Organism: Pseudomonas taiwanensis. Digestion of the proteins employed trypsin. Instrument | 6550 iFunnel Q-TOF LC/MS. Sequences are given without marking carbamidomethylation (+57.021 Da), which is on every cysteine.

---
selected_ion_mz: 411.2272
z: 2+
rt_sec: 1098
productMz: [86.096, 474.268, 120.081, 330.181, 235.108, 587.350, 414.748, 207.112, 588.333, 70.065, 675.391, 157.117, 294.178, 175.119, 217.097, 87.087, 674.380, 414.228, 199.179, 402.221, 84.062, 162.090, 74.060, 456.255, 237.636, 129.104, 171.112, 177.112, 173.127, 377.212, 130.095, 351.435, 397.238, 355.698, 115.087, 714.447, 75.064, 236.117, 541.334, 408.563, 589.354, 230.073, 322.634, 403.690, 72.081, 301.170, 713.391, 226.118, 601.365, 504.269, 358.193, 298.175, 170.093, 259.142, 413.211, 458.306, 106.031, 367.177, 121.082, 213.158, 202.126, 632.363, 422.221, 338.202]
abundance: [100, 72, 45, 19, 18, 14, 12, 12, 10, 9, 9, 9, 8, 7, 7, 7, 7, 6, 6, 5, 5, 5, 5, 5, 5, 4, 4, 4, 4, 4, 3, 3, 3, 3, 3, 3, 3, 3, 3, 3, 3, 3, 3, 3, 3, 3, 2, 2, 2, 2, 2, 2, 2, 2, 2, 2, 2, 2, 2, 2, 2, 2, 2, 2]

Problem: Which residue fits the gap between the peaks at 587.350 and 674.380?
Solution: Peak-to-peak difference 87.030; matches serine (S), residue mass 87.032.

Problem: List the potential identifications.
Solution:
1) FSIPTTR - near certain

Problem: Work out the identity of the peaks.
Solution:
m/z 70.065: immonium P
m/z 74.060: immonium T
m/z 86.096: immonium L/I
m/z 120.081: immonium F
m/z 175.119: y1
m/z 207.112: a2
m/z 217.097: b2-H2O
m/z 235.108: b2
m/z 237.636: y4^2
m/z 259.142: y2-NH3
m/z 294.178: y5^2
m/z 298.175: internal SIP
m/z 330.181: b3-H2O
m/z 377.212: y3
m/z 402.221: prec-H2O^2
m/z 456.255: y4-H2O
m/z 474.268: y4
m/z 587.350: y5
m/z 674.380: y6